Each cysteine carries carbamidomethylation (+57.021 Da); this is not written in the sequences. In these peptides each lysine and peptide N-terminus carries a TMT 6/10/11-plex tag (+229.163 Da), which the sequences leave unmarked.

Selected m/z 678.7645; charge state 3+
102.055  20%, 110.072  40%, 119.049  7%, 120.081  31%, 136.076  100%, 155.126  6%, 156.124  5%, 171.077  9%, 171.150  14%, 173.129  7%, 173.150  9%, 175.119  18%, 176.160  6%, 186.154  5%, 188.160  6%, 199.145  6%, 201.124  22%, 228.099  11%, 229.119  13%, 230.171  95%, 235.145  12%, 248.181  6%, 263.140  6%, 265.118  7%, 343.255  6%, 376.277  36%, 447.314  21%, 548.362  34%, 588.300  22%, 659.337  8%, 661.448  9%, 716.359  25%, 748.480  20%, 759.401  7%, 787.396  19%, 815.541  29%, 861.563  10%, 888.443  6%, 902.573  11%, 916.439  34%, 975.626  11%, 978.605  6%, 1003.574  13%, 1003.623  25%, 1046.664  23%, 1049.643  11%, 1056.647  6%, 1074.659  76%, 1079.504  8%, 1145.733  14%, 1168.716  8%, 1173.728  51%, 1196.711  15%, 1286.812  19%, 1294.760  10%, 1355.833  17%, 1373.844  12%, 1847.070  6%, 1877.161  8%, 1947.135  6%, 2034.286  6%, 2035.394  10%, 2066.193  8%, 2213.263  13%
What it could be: {"EKVSTAVLSITAK": "very high, 99%"}
Modified residues: only the fixed ones
Molecular formula: C83[13C]12H167N18[15N]3O26
Theoretical neutral mass: 2033.2705 Da
Error: +0.6 ppm
Intensity explained: 48%
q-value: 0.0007
Order not fixed by the main ion series: E1-V3
Matched peaks: tag ion (230.171); b6 (1074.659); b7 (1173.728); y1 (376.277); y3 (548.362); b3 (815.541); b5 (1003.623); a6 (1046.664); y2 (447.314); y5 (748.480); imm(E) (102.055); b8 (1286.812); b9-H2O (1355.833); a7 (1145.733); b9 (1373.844); b4 (902.573); a5 (975.626); y6 (861.563); y4 (661.448); prec (2034.286); b6-H2O (1056.647)

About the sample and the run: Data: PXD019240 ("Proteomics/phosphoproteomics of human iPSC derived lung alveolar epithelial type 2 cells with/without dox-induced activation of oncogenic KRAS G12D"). Sample: Homo sapiens. Recorded for this sample: strain: iPSC line with NKX2-1 GFP and SFTPC tdTomato reporters; material: iPSC-derived alveolar epithelial type 2 cells; genotype: doxycycline-inducible KRAS G12D in AAVS1; extract: whole proteome; tmt mix: doxycycline vs vehicle. Digestion: trypsin. The mass spectrometer used for acquisition was Q Exactive HF-X. Where isotope peaks gave a fragment's charge, it was converted to its singly charged m/z.